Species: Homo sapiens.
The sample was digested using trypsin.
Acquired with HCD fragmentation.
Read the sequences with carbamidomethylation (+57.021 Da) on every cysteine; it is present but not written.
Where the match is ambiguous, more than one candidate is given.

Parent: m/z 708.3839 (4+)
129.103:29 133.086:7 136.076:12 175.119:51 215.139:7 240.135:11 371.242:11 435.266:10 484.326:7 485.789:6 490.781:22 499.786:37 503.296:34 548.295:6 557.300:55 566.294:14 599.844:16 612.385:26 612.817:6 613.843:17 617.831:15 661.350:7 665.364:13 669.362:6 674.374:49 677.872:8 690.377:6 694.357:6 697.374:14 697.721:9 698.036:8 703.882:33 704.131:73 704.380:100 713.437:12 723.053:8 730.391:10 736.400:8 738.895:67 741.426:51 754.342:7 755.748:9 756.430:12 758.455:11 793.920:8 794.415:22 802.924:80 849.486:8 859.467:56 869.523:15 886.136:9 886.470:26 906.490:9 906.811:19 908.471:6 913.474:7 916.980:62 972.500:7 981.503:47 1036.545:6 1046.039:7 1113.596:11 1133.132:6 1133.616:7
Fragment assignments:
* 175.119 = y1
* 566.294 = y4
* 665.364 = y5
* 736.400 = y6
* 849.486 = y7
* 503.296 = y8^2
* 617.831 = y10^2
* 674.374 = y11^2
* 738.895 = y12^2
* 802.924 = y13^2
* 859.467 = y14^2
* 916.980 = y15^2
* 981.503 = y16^2
* 697.374 = y17^3
* 215.139 = b2
* 371.242 = b3
* 484.326 = b4
* 612.385 = b5
* 741.426 = b6
* 869.523 = b7
* 435.266 = b7^2
* 499.786 = b8^2
* 1113.596 = b9
* 557.300 = b9^2
* 613.843 = b10^2
* 677.872 = b11^2
* 913.474 = b15^2
* 661.350 = b16^3
* 755.748 = b19^3
* 886.136 = b22^3
* 793.920 = y13-H2O^2
* 794.415 = y13-NH3^2
* 908.471 = y15-NH3^2
* 972.500 = y16-H2O^2
* 1036.545 = y17-H2O^2
* 490.781 = b8-H2O^2
* 548.295 = b9-H2O^2
* 669.362 = b11-NH3^2
* 713.437 = a6
* 703.882 = prec-H2O^4
* 704.131 = prec-NH3^4
* 136.076 = immonium Y
* 704.380 = prec-NH3^4 M+1
* 886.470 = b22^3 M+1
Putative peptide: ITRLQEKEDLQELNDRLAVYIDR, near certain
PTMs: none; Chemical formula: C122H204N36O41; Calculated monoisotopic mass: 2829.4985 Da; Error: +2.8 ppm; Bonds covered: 18 of 22; Source protein: Prelamin-A/C (LMNA, P02545); Position in protein: 26-48; Species: Homo sapiens